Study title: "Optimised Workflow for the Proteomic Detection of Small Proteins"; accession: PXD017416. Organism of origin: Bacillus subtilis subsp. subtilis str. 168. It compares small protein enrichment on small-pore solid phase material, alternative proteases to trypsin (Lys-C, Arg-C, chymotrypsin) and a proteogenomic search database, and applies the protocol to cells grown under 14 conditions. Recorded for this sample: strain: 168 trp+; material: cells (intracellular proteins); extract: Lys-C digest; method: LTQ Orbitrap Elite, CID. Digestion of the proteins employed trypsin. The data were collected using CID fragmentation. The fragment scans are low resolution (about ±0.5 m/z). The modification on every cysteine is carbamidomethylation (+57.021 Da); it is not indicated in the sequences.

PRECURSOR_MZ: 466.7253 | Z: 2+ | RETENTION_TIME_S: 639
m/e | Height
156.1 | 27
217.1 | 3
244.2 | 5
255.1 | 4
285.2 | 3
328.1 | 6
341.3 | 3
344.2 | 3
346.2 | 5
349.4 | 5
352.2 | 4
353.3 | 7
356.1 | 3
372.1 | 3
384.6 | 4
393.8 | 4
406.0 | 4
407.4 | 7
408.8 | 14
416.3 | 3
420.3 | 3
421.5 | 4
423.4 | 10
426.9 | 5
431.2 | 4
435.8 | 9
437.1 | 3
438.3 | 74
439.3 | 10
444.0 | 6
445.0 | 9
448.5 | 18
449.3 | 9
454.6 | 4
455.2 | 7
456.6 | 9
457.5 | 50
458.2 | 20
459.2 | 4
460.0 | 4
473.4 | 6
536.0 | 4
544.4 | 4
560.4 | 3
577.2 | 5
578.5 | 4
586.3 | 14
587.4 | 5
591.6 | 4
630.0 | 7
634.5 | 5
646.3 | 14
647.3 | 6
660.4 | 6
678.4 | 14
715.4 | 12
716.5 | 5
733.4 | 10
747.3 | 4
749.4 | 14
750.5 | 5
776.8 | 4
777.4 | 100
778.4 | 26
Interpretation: RGMMTTVH
Confidence in the match: high, 98%
Next best: none
Elemental formula: C37H65N13O11S2 | Explained intensity: 31% | Protein match: Glyceraldehyde-3-phosphate dehydrogenase 1 (gapA, P09124) | Residues: 172-179 | Taxon: Bacillus subtilis | Observed mass: 931.436 Da | Peptide ends: one end was not made by the enzyme | Residues whose order the peaks leave open: R1-T5
Annotated peaks:
156.1  y1+
255.1  y2+
356.1  y3+
577.2  b5+
678.4  b6+
777.4  b7+
328.1  b3-NH3+
560.4  b5-NH3+
660.4  b6-H2O+
749.4  a7+
778.4  b7+ isotope